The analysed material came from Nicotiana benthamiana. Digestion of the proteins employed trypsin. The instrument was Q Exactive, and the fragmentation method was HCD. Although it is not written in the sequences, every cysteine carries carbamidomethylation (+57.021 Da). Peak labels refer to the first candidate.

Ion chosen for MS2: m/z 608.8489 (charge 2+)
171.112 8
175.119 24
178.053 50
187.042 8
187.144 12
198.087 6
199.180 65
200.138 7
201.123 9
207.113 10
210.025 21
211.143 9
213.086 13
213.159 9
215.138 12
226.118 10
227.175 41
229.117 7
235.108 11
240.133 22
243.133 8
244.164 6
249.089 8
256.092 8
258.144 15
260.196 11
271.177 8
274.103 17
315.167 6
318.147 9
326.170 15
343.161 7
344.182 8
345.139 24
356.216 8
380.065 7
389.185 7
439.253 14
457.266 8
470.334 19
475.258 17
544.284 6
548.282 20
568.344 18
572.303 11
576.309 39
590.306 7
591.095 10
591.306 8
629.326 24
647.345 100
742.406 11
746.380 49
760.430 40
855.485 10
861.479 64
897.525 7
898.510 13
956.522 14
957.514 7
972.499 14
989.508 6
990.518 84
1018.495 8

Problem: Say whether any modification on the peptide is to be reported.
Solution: No, none to report.

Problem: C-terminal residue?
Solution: Arginine, R.

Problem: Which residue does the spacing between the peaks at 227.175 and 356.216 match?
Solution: The step is 129.041; glutamate (E) has residue mass 129.043 and matches it.

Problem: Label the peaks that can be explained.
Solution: 175.119 [y1 +R], 475.258 [y5], 576.309 [y6 +T], 647.345 [y7 +A], 760.430 [y8 +I], 861.479 [y9 +T], 990.518 [y10 +E], 227.175 [b2 +LL], 356.216 [b3 +E], 457.266 [b4 +T], 315.167 [y7-H2O^2], 439.253 [b4-H2O], 199.180 [a2], 187.144 [internal TI-CO], 215.138 [internal TI], 243.133 [internal LE], 326.170 [internal LET-H2O], 344.182 [internal LET]

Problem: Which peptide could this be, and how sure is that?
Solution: LLETIATSGGVR (0.99)

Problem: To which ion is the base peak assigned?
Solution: For m/z 647.345, the assignment is y7: the last 7 residues (ATSGGVR), charge 1+.

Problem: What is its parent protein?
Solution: VHS domain-containing protein At3g16270 (LOC104229663, A0A1U7X195, Nicotiana sylvestris), residues 267 to 278.

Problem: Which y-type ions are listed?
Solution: y1, y5, y6, y7, y8, y9 and y10.

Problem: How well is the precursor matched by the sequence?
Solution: Calculated m/z 608.8484 implies an error of +0.8 ppm.